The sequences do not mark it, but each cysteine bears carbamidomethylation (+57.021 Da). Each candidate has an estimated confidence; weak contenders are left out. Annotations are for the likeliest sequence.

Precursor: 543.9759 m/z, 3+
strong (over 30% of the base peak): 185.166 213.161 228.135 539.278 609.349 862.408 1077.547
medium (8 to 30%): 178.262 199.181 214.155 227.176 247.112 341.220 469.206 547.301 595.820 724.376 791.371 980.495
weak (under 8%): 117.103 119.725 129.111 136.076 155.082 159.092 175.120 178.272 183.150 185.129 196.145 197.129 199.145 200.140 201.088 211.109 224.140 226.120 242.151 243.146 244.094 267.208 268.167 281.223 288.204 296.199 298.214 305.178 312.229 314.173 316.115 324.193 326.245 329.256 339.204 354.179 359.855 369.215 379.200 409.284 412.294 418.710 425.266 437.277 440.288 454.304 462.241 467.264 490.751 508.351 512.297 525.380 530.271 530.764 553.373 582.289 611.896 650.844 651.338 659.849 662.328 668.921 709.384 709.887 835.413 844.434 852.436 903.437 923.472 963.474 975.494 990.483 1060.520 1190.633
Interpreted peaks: int PG 155.082, y1 175.120, a2 185.166, int VQ-CO 200.140, b2 213.161, int QL-CO 214.155, int PGA 226.120, int VQ 228.135, int QL 242.151, int QD 244.094, int LPG 268.167, y2 288.204, y5++ 305.178, b3 312.229, int QLP 339.204, int LVQ 341.220, y6-NH3++ 354.179, a4 412.294, y3 425.266, b4 440.288, int LVQL 454.304, y8++ 462.241, int PGAQD 469.206, y9++ 490.751, y4 512.297, a5 525.380, y10-H2O++ 530.271, y10-NH3++ 530.764, y10++ 539.278, b5 553.373, y11++ 595.820, y5 609.349, y12-H2O++ 650.844, y12-NH3++ 651.338, y12++ 659.849, y13++ 709.384, y13++ isotope 709.887, y6 724.376, y7-NH3 835.413, y7 852.436, y8 923.472, y9-NH3 963.474, y9 980.495, y10-NH3 1060.520, y10 1077.547, y11 1190.633
Putative peptide: VLVQLPGAQDPSHLR (confidence 99%)
Mass error: +3.7 ppm | Explained intensity: 69% | Bond coverage: 13 of 14 | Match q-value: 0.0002 | Stretches of unproven order: V1-L2

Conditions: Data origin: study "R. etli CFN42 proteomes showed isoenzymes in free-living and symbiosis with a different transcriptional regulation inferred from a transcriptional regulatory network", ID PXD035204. The sample material stems from Rhizobium etli CFN 42. Sample details: strain: CFN42; material: bacteroids from root nodules; setting: symbiosis with Phaseolus vulgaris; time: 18 days post-inoculation. Protease: trypsin. These are HCD spectra acquired on LTQ.